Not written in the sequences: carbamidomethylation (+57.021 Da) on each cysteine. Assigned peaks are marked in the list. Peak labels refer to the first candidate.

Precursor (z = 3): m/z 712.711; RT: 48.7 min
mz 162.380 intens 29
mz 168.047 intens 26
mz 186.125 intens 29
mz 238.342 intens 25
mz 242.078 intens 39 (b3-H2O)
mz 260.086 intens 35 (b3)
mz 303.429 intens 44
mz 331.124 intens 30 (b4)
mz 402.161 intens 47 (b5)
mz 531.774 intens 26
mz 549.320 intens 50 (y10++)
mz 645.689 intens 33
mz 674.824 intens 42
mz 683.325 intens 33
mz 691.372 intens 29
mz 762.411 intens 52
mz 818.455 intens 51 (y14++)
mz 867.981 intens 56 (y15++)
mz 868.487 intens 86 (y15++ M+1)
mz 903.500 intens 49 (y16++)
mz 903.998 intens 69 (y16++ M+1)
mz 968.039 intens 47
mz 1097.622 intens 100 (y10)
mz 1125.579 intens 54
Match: DSGAAVICKHPGIVERVEAK (highly likely)
PTMs: only the fixed ones | Elemental formula: C91H154N28O29S | Monoisotopic mass: 2135.1157 Da | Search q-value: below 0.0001 | Neutral mass: 2135.111 Da | Residues whose order the peaks leave open: D1-G3, I7-H10, P11-K20

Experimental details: The sample was obtained from Bacillus atrophaeus ATCC 9372. Shotgun proteomics was used to catalogue the proteome of Bacillus atrophaeus spores, a biological indicator used to test decontamination procedures. Four spore protein samples were analysed. Protease: trypsin. Acquisition instrument: Q Exactive HF.